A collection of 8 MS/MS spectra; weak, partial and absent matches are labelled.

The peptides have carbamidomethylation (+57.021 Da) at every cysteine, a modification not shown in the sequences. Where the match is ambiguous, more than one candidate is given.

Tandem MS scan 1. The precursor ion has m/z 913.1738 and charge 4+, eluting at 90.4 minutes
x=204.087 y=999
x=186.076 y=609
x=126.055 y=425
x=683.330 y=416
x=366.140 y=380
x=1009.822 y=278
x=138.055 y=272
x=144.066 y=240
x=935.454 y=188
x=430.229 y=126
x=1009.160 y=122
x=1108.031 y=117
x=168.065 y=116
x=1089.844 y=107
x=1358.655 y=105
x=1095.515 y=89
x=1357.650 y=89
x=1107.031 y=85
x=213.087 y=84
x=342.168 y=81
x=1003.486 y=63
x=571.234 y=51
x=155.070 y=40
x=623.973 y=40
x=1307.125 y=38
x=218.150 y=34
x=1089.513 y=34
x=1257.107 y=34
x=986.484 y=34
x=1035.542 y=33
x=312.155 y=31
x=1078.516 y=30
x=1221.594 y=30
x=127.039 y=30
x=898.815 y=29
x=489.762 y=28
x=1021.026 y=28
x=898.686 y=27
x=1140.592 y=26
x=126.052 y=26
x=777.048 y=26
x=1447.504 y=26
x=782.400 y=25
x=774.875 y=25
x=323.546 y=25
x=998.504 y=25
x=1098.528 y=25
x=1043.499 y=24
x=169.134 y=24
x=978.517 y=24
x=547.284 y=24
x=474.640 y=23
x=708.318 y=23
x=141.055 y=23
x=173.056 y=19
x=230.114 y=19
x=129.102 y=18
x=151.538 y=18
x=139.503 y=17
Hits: not identified
Measured neutral mass: 3648.666 Da

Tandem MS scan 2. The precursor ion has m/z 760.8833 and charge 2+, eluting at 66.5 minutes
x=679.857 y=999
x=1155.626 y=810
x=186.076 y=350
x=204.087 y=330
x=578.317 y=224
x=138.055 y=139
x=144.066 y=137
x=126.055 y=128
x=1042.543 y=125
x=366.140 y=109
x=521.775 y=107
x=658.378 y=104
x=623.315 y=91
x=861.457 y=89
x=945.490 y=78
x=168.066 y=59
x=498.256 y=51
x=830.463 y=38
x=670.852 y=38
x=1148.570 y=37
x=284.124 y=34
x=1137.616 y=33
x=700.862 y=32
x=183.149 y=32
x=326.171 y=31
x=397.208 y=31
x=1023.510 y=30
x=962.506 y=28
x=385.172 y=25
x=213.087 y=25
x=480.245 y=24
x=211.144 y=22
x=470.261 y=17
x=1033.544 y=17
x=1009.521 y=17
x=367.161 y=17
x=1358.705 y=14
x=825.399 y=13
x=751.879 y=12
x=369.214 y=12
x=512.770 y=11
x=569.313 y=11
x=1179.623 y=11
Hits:
- LPDATPTELAK, carrying O-linked sugar of composition HexNAc1Hex1 (+365.132 Da) at an undetermined site - 0.90
Measured neutral mass: 1519.752 Da
Identified fragments: 658.378 (y6), 830.463 (y8 +AT), 945.490 (y9 +D), 1042.543 (y10 +P), 521.775 (y10^2+), 211.144 (b2 +LP), 326.171 (b3 +D), 397.208 (b4 +A), 498.256 (b5 +T), 825.399 (b8 +PTE), 1009.521 (b10 +LA), 512.770 (y10-H2O^2+), 480.245 (b5-H2O), 183.149 (a2), 369.214 (a4), 470.261 (a5), 138.055 (ox HexNAc fragment), 144.066 (ox HexNAc fragment), 168.066 (ox HexNAc-2H2O), 186.076 (ox HexNAc-H2O), 204.087 (ox HexNAc), 366.140 (ox HexHexNAc), 578.317 (Y0^2+), 679.857 (Y1^2+), 1155.626 (Y0), 1358.705 (Y1), 213.087 (int(PD)), 284.124 (int(PDA)), 385.172 (int(PDAT))

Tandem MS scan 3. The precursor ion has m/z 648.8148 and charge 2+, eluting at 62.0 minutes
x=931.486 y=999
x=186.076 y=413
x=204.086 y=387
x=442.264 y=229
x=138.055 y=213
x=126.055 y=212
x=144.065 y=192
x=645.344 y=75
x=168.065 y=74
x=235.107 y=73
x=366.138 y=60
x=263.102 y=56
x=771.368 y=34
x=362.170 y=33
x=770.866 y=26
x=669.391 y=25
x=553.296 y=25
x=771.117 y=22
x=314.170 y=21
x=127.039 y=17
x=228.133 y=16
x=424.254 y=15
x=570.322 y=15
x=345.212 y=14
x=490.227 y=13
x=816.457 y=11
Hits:
- DFVQPPT(+365.13)K - 0.90
PTMs: O-linked sugar of composition HexNAc1Hex1 on T7
Molecular formula: C57H89N11O23
Calculated monoisotopic mass: 1295.6133 Da
Measured neutral mass: 1295.615 Da
Identified fragments: 345.212 (y3 +PTK), 442.264 (y4 +P), 570.322 (y5 +Q), 669.391 (y6 +V), 816.457 (y7 +F), 263.102 (b2 +DF), 362.170 (b3 +V), 490.227 (b4 +Q), 424.254 (y4-H2O), 553.296 (y5-NH3), 235.107 (a2), 138.055 (ox HexNAc fragment), 144.065 (ox HexNAc fragment), 168.065 (ox HexNAc-2H2O), 186.076 (ox HexNAc-H2O), 204.086 (ox HexNAc), 366.138 (ox HexHexNAc), 931.486 (Y0), 228.133 (int(VQ))

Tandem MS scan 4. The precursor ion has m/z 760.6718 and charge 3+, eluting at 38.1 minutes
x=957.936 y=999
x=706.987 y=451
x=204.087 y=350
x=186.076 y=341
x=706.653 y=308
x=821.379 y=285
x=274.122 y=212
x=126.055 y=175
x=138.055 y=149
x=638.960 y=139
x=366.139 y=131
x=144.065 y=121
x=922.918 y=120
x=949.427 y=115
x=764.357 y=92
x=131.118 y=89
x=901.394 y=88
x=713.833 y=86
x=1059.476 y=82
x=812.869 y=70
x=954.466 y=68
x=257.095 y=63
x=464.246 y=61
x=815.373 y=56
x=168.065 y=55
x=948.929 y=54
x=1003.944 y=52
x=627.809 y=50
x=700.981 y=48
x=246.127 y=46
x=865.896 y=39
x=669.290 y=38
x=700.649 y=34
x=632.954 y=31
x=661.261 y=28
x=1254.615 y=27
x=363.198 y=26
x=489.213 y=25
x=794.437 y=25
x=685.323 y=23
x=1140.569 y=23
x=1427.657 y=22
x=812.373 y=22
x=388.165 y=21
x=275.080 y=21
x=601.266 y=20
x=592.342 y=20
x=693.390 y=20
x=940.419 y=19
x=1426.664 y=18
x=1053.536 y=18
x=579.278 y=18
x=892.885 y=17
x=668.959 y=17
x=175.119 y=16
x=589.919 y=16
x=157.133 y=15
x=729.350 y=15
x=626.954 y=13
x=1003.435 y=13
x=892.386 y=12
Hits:
- LCNTGDNSVCTTKTSTR, carrying O-linked sugar of composition HexNAc1Hex1 (+365.132 Da) at an undetermined site - 0.90
Measured neutral mass: 2278.994 Da
Identified fragments: 175.119 (y1 +R), 363.198 (y3 +ST), 464.246 (y4 +T), 592.342 (y5 +K), 693.390 (y6 +T), 794.437 (y7 +T), 954.466 (y8 +C), 1053.536 (y9 +V), 1140.569 (y10 +S), 1254.615 (y11 +N), 627.809 (y11^2+), 685.323 (y12^2+ +D), 1426.664 (y13 +G), 713.833 (y13^2+), 764.357 (y14^2+ +T), 821.379 (y15^2+ +N), 901.394 (y16^2+ +C), 601.266 (y16^3+), 274.122 (b2 +LC), 388.165 (b3 +N), 489.213 (b4 +T), 661.261 (b6 +GD), 812.373 (y15-H2O^2+), 812.869 (y15-NH3^2+), 892.386 (y16-H2O^2+), 892.885 (y16-NH3^2+), 246.127 (a2), 138.055 (ox HexNAc fragment), 144.065 (ox HexNAc fragment), 168.065 (ox HexNAc-2H2O), 186.076 (ox HexNAc-H2O), 204.087 (ox HexNAc), 366.139 (ox HexHexNAc), 638.960 (Y0^3+), 706.653 (Y1^3+), 957.936 (Y0^2+), 1059.476 (Y1^2+), 275.080 (int(CN)), 706.987 (Y1^3+ isotope), 1427.657 (y13 isotope)

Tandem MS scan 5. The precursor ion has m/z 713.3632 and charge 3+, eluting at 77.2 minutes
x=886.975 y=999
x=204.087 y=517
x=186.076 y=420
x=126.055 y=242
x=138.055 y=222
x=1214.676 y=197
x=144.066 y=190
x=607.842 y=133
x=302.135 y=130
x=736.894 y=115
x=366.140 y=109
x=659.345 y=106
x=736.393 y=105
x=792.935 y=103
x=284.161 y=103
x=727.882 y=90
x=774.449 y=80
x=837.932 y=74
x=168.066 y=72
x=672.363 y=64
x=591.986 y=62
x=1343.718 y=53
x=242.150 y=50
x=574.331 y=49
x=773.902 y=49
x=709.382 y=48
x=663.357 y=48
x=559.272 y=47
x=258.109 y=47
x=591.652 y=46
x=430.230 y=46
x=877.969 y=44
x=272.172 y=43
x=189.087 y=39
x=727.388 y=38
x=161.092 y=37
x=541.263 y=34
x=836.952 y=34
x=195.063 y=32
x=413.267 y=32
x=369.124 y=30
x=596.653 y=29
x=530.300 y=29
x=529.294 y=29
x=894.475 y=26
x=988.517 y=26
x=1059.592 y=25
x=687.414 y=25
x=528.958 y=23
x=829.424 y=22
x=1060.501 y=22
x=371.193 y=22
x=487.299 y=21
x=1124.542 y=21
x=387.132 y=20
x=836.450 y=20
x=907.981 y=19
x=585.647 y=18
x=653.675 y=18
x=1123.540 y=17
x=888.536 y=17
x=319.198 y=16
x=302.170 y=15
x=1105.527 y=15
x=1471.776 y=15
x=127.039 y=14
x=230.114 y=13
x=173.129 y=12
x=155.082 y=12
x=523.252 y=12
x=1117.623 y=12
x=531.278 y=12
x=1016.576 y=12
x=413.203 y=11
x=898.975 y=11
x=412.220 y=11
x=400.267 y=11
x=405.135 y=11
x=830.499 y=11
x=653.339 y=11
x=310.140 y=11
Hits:
- TSIQEPTEISLSSKPR + O-linked sugar of composition HexNAc1Hex1 (+365.132 Da) (site open) - 0.90
Measured neutral mass: 2137.068 Da
Identified fragments: 272.172 (y2 +PR), 400.267 (y3 +K), 487.299 (y4 +S), 574.331 (y5 +S), 687.414 (y6 +L), 774.449 (y7 +S), 1016.576 (y9 +EI), 1117.623 (y10 +T), 1214.676 (y11 +P), 607.842 (y11^2+), 1343.718 (y12 +E), 672.363 (y12^2+), 1471.776 (y13 +Q), 736.393 (y13^2+), 792.935 (y14^2+ +I), 528.958 (y14^3+), 836.450 (y15^2+ +S), 189.087 (b2 +TS), 302.170 (b3 +I), 430.230 (b4 +Q), 559.272 (b5 +E), 663.357 (y12-H2O^2+), 727.388 (y13-H2O^2+), 727.882 (y13-NH3^2+), 284.161 (b3-H2O), 412.220 (b4-H2O), 413.203 (b4-NH3), 541.263 (b5-H2O), 161.092 (a2), 531.278 (a5), 138.055 (ox HexNAc fragment), 144.066 (ox HexNAc fragment), 168.066 (ox HexNAc-2H2O), 186.076 (ox HexNAc-H2O), 204.087 (ox HexNAc), 366.140 (ox HexHexNAc), 591.652 (Y0^3+), 659.345 (Y1^3+), 886.975 (Y0^2+), 988.517 (Y1^2+), 230.114 (int(QE-CO)), 242.150 (int(IQ)), 258.109 (int(QE)), 371.193 (int(IQE)), 529.294 (y14^3+ isotope), 591.986 (Y0^3+ isotope), 736.894 (y13^2+ isotope), 836.952 (y15^2+ isotope)

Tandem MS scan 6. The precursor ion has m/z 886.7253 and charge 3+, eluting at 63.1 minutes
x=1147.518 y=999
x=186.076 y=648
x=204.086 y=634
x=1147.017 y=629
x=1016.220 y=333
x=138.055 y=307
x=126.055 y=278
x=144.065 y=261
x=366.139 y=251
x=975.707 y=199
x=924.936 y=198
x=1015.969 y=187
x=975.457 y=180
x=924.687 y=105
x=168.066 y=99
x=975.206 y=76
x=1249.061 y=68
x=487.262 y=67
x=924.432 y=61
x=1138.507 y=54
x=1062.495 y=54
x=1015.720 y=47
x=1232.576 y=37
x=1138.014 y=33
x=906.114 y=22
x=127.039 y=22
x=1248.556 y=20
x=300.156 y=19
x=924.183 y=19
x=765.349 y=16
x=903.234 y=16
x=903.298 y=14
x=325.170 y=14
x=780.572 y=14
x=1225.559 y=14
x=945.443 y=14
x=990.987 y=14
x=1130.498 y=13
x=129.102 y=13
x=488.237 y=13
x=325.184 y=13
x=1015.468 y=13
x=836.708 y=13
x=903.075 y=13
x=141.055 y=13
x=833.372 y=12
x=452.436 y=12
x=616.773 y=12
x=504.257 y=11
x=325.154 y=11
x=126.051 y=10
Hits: not identified
Measured neutral mass: 2657.154 Da

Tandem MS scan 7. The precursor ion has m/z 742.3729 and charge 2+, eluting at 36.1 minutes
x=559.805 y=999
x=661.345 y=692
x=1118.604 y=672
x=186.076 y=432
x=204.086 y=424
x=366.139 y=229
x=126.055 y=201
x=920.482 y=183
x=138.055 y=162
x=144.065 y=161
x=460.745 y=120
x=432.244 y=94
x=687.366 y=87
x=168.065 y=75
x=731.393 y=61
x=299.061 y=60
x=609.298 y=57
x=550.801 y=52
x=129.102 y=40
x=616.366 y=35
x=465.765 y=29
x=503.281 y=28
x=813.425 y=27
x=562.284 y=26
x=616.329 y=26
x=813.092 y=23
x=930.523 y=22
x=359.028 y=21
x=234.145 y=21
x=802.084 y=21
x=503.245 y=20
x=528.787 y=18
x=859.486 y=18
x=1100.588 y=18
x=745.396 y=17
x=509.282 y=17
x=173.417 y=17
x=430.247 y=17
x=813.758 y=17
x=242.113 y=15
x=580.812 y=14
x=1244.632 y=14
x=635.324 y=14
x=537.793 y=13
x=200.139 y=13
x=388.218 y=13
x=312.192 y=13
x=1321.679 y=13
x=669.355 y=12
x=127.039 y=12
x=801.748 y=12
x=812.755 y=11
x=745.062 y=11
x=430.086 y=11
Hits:
- TSAKDLAPTSK plus O-linked sugar of composition HexNAc1Hex1 (+365.132 Da), site not determined - 0.90
Measured neutral mass: 1482.731 Da
Identified fragments: 234.145 (y2 +SK), 432.244 (y4 +PT), 503.281 (y5 +A), 616.366 (y6 +L), 731.393 (y7 +D), 859.486 (y8 +K), 430.247 (y8^2+), 930.523 (y9 +A), 465.765 (y9^2+), 509.282 (y10^2+ +S), 388.218 (b4), 503.245 (b5 +D), 616.329 (b6 +L), 687.366 (b7 +A), 129.102 (y1-H2O), 242.113 (b3-H2O), 669.355 (b7-H2O), 138.055 (ox HexNAc fragment), 144.065 (ox HexNAc fragment), 168.065 (ox HexNAc-2H2O), 186.076 (ox HexNAc-H2O), 204.086 (ox HexNAc), 366.139 (ox HexHexNAc), 559.805 (Y0^2+), 661.345 (Y1^2+), 1118.604 (Y0), 1321.679 (Y1), 200.139 (int(AK))

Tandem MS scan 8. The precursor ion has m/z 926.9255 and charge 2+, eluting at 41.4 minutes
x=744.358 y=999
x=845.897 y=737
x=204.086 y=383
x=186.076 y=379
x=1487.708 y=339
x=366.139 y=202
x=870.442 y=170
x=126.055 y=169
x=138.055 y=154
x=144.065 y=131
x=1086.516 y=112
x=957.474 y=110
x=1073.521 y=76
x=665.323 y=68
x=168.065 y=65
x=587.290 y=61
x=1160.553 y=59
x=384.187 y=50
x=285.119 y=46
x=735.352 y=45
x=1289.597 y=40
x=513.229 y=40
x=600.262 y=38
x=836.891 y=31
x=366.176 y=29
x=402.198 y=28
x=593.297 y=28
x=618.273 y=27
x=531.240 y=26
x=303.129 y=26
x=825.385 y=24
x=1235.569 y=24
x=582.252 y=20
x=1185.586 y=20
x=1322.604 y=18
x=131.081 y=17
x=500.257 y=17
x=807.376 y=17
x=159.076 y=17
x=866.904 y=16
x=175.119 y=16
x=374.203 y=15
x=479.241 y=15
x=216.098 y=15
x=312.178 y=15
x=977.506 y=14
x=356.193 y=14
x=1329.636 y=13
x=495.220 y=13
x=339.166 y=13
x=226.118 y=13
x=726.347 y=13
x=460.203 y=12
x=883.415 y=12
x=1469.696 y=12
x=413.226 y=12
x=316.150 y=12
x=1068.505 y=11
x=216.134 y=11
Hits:
- SAGSVESPSVSSTHR with O-linked sugar of composition HexNAc1Hex1 (+365.132 Da) (unlocalised) - 0.90
Measured neutral mass: 1851.836 Da
Identified fragments: 175.119 (y1 +R), 312.178 (y2 +H), 413.226 (y3 +T), 500.257 (y4 +S), 587.290 (y5 +S), 870.442 (y8 +PSV), 957.474 (y9 +S), 479.241 (y9^2+), 1086.516 (y10 +E), 1185.586 (y11 +V), 593.297 (y11^2+), 1329.636 (y13 +GS), 665.323 (y13^2+), 159.076 (b2 +SA), 216.098 (b3 +G), 303.129 (b4 +S), 402.198 (b5 +V), 531.240 (b6 +E), 618.273 (b7 +S), 1068.505 (y10-H2O), 285.119 (b4-H2O), 384.187 (b5-H2O), 513.229 (b6-H2O), 600.262 (b7-H2O), 883.415 (b10-H2O), 131.081 (a2), 374.203 (a5), 138.055 (ox HexNAc fragment), 144.065 (ox HexNAc fragment), 168.065 (ox HexNAc-2H2O), 186.076 (ox HexNAc-H2O), 204.086 (ox HexNAc), 366.139 (ox HexHexNAc), 744.358 (Y0^2+), 845.897 (Y1^2+), 1487.708 (Y0), 316.150 (int(SVE))

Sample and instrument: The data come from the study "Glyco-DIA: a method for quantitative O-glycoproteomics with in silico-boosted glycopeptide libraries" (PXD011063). Biological source: Homo sapiens. The sample: material: serum; depletion: top 12 abundant proteins depleted; extract: Jacalin lectin enrichment (T/Tn glycopeptides), high-pH fractionated. Enzyme used for proteolysis: trypsin. Data were collected with HCD fragmentation on Orbitrap Fusion.